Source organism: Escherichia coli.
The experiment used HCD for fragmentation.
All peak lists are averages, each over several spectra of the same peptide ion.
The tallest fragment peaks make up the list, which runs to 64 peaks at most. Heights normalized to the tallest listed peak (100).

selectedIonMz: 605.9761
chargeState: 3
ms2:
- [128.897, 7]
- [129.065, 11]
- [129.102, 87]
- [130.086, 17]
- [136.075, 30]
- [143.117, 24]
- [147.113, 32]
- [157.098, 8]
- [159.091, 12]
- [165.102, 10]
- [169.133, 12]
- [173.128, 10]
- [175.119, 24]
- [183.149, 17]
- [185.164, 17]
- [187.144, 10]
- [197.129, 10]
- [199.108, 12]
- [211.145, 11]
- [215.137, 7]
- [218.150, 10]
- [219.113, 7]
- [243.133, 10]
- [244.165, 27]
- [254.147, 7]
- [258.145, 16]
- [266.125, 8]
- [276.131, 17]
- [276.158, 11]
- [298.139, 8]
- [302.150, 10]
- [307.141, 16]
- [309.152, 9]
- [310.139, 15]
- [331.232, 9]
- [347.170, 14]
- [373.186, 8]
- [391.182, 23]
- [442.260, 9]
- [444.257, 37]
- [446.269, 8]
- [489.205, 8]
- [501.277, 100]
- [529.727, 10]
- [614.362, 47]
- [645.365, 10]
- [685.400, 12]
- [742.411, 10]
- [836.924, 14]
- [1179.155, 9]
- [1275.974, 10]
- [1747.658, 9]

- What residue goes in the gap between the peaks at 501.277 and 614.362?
  Taking the difference yields 113.085, in agreement with leucine or isoleucine (L/I), residue mass 113.084.

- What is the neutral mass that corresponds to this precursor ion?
  Multiplying (m/z − 1.00728) by 3 gives a neutral mass of 1814.906 Da.

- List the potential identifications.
  FQAWQGLGADGAIGPATR
Reliability: firm, 99%

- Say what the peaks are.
  501.277 y5, 614.362 y6, 444.257 y4, 175.119 y1, 276.131 b2, 347.170 b3, 159.091 imm W, 685.400 y7, 165.102 y3-18^2+, 742.411 y8

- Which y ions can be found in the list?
  y1, y4, y5, y6, y7 and y8.

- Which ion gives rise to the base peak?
  You are looking at y5 at m/z 501.277, which corresponds to the last 5 residues (GPATR), charge 1+.

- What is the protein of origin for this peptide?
  Probable L,D-transpeptidase YcbB (ycbB, P22525), residues 328 to 345.